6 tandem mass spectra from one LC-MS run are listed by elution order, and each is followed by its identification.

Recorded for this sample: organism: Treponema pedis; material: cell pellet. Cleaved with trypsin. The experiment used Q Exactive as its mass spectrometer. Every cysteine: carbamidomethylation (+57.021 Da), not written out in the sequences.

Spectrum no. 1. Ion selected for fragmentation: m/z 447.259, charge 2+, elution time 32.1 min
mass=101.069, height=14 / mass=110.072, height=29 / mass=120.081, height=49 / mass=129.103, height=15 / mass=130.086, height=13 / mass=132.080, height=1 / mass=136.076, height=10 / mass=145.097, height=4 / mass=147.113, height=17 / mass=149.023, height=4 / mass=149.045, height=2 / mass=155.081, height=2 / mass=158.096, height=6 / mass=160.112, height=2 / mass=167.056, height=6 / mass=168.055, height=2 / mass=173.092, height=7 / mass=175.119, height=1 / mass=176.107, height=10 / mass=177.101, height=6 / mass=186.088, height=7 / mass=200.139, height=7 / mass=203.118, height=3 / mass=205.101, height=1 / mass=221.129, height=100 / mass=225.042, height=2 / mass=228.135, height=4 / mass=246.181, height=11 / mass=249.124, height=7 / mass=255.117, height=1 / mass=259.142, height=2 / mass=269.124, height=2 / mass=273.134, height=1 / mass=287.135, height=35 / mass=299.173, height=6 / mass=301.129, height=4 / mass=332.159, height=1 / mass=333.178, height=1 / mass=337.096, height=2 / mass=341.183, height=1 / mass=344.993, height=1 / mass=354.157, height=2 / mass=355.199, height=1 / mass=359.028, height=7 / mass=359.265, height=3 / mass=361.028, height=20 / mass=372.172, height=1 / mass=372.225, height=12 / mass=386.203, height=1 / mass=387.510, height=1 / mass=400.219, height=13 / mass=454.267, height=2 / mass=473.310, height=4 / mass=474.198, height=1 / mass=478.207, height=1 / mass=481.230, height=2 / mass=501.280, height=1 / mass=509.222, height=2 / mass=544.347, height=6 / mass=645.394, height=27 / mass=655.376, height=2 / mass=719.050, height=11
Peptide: TFTANIVK
Match confidence: 0.99
Calculated monoisotopic mass: 892.5018 Da; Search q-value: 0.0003; Measured neutral mass: 892.503 Da; Stretches of unproven order: T1-F2
Peak annotations: 120.08 (imm. F); 129.10 (y1-H2O); 130.09 (y1-NH3); 145.10 (int TA-CO); 147.11 (y1); 155.08 (int TA-H2O); 173.09 (int TA); 186.09 (int AN); 200.14 (int NI-CO); 221.13 (a2); 228.14 (int NI); 246.18 (y2); 249.12 (b2); 269.12 (int TAN-H2O); 287.14 (int TAN); 299.17 (int ANI); 332.16 (b3-H2O); 359.27 (y3); 400.22 (int TANI); 473.31 (y4); 544.35 (y5); 645.39 (y6)

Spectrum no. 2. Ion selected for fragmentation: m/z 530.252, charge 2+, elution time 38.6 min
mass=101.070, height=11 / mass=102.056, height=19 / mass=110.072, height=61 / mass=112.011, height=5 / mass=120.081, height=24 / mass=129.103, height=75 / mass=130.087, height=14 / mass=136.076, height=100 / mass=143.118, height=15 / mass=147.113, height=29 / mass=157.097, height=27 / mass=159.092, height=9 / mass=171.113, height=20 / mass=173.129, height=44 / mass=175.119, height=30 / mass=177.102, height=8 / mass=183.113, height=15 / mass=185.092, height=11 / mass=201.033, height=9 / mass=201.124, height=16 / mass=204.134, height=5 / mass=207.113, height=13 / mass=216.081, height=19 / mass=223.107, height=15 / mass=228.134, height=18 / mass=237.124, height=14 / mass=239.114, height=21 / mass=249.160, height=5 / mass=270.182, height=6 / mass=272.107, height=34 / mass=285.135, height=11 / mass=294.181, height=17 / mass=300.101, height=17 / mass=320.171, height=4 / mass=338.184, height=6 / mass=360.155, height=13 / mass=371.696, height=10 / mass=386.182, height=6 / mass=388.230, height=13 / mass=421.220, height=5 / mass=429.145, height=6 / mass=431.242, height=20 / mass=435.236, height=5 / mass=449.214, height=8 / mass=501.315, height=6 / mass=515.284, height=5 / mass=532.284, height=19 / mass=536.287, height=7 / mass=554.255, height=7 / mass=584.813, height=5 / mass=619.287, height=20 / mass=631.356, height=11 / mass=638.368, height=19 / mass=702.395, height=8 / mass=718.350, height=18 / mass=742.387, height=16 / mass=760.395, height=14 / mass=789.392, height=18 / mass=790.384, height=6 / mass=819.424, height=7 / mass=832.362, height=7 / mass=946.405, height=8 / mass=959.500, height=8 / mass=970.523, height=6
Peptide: INMFYSER
Match confidence: 0.95
Calculated monoisotopic mass: 1058.4855 Da; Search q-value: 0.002; Measured neutral mass: 1058.489 Da; Stretches of unproven order: M3-F4, Y5-E7
Peak annotations: 102.06 (imm. E); 120.08 (imm. F); 136.08 (imm. Y); 175.12 (y1); 228.13 (b2); 554.26 (y4); 832.36 (y6); 946.41 (y7)
Probable second peptide in the scan: YAPSPTGFQHIGGVR, charge 3, m/z 529.61; its peaks: 388.23 (y4); 501.32 (y5); 638.37 (y6); 970.52 (y9)

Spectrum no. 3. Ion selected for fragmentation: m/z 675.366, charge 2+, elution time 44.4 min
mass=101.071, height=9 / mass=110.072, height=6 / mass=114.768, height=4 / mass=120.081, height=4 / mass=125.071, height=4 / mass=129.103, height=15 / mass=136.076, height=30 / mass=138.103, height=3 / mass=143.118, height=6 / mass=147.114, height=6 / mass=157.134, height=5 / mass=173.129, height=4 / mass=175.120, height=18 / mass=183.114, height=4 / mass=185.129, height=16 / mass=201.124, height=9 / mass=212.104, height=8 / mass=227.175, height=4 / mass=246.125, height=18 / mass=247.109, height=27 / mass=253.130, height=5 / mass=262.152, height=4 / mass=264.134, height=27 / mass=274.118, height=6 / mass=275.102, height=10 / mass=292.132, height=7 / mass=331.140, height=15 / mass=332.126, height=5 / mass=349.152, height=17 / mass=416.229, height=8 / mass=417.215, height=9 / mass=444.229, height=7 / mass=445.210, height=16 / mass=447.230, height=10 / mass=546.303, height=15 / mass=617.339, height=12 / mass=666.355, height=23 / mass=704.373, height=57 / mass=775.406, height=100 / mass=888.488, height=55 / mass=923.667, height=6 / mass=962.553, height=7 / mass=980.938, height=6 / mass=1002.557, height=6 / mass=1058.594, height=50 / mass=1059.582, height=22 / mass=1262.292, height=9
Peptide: QYGLLASAVGQSR
Match confidence: 0.99
Calculated monoisotopic mass: 1348.7099 Da; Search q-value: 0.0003; Measured neutral mass: 1348.717 Da; Stretches of unproven order: Q1-Y2, G10-Q11
Peak annotations: 101.07 (a1); 136.08 (imm. Y); 157.13 (int LA-CO); 175.12 (y1); 185.13 (int LA); 227.18 (int LL); 262.15 (y2); 264.13 (a2); 274.12 (b2-H2O); 275.10 (b2-NH3); 292.13 (b2); 331.14 (b3-H2O); 332.13 (b3-NH3); 349.15 (b3); 444.23 (b4-H2O); 445.21 (b4-NH3); 447.23 (y4); 546.30 (y5); 617.34 (y6); 666.36 (p-H2O(2+)); 704.37 (y7); 775.41 (y8); 888.49 (y9); 1058.59 (y11)

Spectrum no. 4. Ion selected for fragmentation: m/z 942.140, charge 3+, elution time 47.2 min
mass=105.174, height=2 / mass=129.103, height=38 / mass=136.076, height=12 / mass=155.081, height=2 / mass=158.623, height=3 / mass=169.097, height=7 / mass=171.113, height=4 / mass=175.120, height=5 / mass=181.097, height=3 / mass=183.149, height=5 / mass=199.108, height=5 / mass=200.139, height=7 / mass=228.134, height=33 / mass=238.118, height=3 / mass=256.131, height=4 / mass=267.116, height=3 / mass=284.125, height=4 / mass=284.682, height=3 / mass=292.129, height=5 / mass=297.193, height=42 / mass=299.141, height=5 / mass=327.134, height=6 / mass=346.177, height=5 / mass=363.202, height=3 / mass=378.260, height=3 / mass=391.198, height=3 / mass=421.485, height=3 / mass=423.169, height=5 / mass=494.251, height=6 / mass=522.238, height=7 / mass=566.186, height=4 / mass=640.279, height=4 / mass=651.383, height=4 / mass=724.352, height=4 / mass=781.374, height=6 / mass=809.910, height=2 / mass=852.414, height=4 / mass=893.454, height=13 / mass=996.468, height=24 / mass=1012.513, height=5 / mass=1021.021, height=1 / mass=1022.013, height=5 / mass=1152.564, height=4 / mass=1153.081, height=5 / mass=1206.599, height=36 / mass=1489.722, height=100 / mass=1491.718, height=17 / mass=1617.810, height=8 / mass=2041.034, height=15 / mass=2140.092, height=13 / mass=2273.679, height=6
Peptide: GAVMYYVGPTPAKPGEPIGSAGPTTSYR
Match confidence: 0.90
Calculated monoisotopic mass: 2823.3902 Da; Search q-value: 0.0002; Measured neutral mass: 2823.398 Da; Stretches of unproven order: G1-V3, M4-Y5, G8-T10, P11-A12, K13-G15, P17-I18, G19-S20, P23-Y27
Peak annotations: 136.08 (imm. Y); 155.08 (int GP); 169.10 (int PA); 171.11 (int AV); 175.12 (y1); 181.10 (int PT-H2O); 199.11 (int PT); 200.14 (a3); 228.13 (b3); 284.13 (int PGE); 297.19 (int PAK); 327.13 (int YY); 391.20 (y7(2+)); 522.24 (b5); 724.35 (y6); 781.37 (y7); 809.91 (b16(2+)); 852.41 (y8); 893.45 (y18(2+)); 996.47 (y10); 1012.51 (y21-NH3(2+)); 1021.02 (y21(2+)); 1206.60 (y12); 1489.72 (b15); 1617.81 (y16); 2041.03 (y21); 2140.09 (y22)

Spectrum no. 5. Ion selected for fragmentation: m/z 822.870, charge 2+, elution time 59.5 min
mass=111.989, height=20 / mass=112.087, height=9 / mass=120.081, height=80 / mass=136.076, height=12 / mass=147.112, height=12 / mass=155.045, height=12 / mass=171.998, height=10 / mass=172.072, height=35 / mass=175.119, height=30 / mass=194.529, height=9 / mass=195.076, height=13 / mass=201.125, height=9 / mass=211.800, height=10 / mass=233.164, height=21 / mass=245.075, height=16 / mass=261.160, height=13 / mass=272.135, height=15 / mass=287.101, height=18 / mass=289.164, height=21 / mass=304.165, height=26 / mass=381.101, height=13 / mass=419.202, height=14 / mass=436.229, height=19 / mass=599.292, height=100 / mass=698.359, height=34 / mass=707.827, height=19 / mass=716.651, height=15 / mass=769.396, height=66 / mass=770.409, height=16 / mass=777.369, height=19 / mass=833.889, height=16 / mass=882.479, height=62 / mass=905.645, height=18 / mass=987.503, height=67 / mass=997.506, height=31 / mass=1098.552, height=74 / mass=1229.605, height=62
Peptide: GNDEMTDLAVYFNR
Match confidence: 0.99
Calculated monoisotopic mass: 1643.7250 Da; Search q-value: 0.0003; Measured neutral mass: 1643.725 Da; Stretches of unproven order: G1-N2
Peak annotations: 112.09 (imm. R-NH3); 120.08 (imm. F); 136.08 (imm. Y); 155.05 (b2-NH3); 172.07 (b2); 175.12 (y1); 245.08 (int DE); 272.14 (y2-NH3); 287.10 (b3); 289.16 (y2); 419.20 (y3-NH3); 436.23 (y3); 599.29 (y4); 698.36 (y5); 769.40 (y6); 882.48 (y7); 997.51 (y8); 1098.55 (y9); 1229.61 (y10)

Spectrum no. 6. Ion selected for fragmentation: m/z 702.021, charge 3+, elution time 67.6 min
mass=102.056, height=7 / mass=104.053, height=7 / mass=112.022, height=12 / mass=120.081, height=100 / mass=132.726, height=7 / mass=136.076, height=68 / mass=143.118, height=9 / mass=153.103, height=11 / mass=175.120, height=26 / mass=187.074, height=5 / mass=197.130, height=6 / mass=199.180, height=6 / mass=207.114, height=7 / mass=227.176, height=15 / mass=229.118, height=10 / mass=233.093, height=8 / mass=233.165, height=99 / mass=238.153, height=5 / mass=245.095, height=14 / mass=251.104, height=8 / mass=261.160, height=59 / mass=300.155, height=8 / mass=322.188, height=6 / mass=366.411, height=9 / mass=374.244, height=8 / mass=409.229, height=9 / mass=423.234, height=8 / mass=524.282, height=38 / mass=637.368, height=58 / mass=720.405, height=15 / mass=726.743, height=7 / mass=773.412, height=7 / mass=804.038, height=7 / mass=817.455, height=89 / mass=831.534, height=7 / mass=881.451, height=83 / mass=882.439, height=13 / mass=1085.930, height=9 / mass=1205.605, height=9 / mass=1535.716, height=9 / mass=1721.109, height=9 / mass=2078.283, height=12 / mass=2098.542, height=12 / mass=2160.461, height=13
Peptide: FLLLDAYSEGNPM(+15.99)ITTFR
Match confidence: 0.90
Calculated monoisotopic mass: 2103.0347 Da; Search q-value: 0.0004; Measured neutral mass: 2103.041 Da; Stretches of unproven order: F1-L2, L4-N11, P12-M13
Peak annotations: 102.06 (imm. E); 104.05 (imm. M); 120.08 (imm. F); 136.08 (imm. Y); 175.12 (y1); 199.18 (int LL-CO); 227.18 (int LL); 229.12 (int LD); 233.09 (int YS-H2O); 233.17 (a2); 245.10 (int PM(+15.99)); 251.10 (int YS); 261.16 (b2); 300.16 (int LDA); 322.19 (y2); 374.24 (b3); 423.23 (y3); 524.28 (y4); 637.37 (y5); 720.41 (y6-CH4SO); 817.46 (y7-CH4SO); 881.45 (y7)